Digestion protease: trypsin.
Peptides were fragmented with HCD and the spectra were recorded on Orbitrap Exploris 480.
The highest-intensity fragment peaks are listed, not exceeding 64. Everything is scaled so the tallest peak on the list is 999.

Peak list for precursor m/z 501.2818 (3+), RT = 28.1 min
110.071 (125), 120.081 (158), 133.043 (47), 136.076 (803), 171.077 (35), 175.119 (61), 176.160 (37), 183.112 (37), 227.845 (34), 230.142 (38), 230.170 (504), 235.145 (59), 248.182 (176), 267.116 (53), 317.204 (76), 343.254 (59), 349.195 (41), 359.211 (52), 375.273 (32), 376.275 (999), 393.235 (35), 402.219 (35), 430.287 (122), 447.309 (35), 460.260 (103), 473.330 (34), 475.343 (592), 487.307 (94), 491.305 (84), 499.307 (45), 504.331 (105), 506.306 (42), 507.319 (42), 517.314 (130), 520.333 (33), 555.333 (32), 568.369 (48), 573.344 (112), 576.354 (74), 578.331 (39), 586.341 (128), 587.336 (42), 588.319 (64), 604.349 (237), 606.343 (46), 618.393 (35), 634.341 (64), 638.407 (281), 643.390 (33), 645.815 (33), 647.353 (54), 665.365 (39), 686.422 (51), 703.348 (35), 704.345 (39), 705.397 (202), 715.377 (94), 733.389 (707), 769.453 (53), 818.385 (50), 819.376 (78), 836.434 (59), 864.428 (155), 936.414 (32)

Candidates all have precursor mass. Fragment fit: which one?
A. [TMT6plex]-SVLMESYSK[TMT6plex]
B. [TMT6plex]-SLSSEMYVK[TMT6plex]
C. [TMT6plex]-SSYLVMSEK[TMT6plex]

B, which is [TMT6plex]-SLSSEMYVK[TMT6plex].

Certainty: confident
Labelled peaks:
- imm Y, 136.076
- cleaved tag, 230.170
- b(1), 317.204
- y(1), 376.275
- b(2), 430.287
- y(2), 475.343
- b(3)-H2O, 499.307
- b(3), 517.314
- a(4), 576.354
- b(4)-H2O, 586.341
- b(4), 604.349
- y(3), 638.407
- a(5), 705.397
- b(5)-H2O, 715.377
- b(5), 733.389
- y(4), 769.453
- a(6), 836.434
- b(6), 864.428